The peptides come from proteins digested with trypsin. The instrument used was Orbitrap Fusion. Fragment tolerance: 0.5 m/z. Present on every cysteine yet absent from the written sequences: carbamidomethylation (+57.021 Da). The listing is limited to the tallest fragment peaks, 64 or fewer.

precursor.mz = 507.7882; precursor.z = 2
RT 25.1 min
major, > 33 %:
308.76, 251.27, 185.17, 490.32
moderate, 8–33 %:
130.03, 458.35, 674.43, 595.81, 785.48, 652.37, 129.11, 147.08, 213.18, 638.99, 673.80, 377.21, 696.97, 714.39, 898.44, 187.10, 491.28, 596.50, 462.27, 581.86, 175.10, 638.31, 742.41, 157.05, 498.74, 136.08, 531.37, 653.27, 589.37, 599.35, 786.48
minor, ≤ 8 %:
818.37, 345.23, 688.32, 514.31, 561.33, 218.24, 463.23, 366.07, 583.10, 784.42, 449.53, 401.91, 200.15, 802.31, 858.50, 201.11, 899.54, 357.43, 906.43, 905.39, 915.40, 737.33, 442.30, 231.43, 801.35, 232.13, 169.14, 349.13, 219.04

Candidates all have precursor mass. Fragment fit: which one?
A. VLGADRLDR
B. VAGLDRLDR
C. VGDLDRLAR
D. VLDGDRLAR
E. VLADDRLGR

VLADDRLGR, candidate E. Series b and y, matched ions: 7 for A, 4 for B, 5 for C, 6 for D and 12 for E.

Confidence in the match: secure
Peaks accounted for: 157.05 [y1-H2O]; 175.10 [y1]; 185.17 [a2]; 213.18 [b2]; 232.13 [y2]; 251.27 [y4++]; 308.76 [y5++]; 345.23 [y3]; 401.91 [y7++]; 458.35 [y8++]; 498.74 [parent-H2O++]; 514.31 [b5]; 599.35 [y5-NH3]; 652.37 [b6-H2O]; 653.27 [b6-H2O 13C]; 714.39 [y6-NH3]; 784.42 [y7-H2O]; 785.48 [y7-NH3]; 786.48 [y7-NH3 13C]; 802.31 [y7]; 898.44 [y8-NH3]; 899.54 [y8-NH3 13C]; 915.40 [y8]